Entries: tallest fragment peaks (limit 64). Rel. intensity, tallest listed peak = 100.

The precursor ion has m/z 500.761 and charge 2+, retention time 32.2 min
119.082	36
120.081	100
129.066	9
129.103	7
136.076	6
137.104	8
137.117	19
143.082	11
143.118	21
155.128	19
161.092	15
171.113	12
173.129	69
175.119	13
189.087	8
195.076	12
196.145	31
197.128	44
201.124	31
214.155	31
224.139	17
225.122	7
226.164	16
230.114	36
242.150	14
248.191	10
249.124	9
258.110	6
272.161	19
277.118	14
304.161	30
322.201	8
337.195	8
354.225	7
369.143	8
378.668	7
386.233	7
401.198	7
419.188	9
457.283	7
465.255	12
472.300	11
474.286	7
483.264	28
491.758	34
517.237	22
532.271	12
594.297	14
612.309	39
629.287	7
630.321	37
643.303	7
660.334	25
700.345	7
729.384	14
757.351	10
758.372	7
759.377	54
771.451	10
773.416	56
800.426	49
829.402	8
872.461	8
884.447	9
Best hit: QLFEEQAK(+8)
Confidence in the match: almost certain
Modified residues: a heavy SILAC label on K8 | Elemental formula: C38[13C]6H69N9[15N]2O15 | Monoisotopic mass: 999.5117 Da | Bond coverage: 7 of 7
Labelled peaks:
120.081  imm F
137.117  y1-H2O
155.128  y1
214.155  a2
224.139  b2-H2O
225.122  b2-NH3
226.164  y2
242.150  b2
337.195  y3-NH3
354.225  y3
465.255  y4-H2O
483.264  y4
491.758  prec-H2O 2+
594.297  y5-H2O
612.309  y5
757.351  b6-H2O
759.377  y6
872.461  y7

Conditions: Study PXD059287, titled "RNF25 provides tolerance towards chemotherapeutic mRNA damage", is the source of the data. Organism of origin: Homo sapiens. Conditions of this sample: strain: HAP1; material: cells; dose: 5 µM; time: 4 hours; extract: diGly (ubiquitin remnant) peptide enrichment. Digestion protease: trypsin. Instrument: Q Exactive Plus, HCD.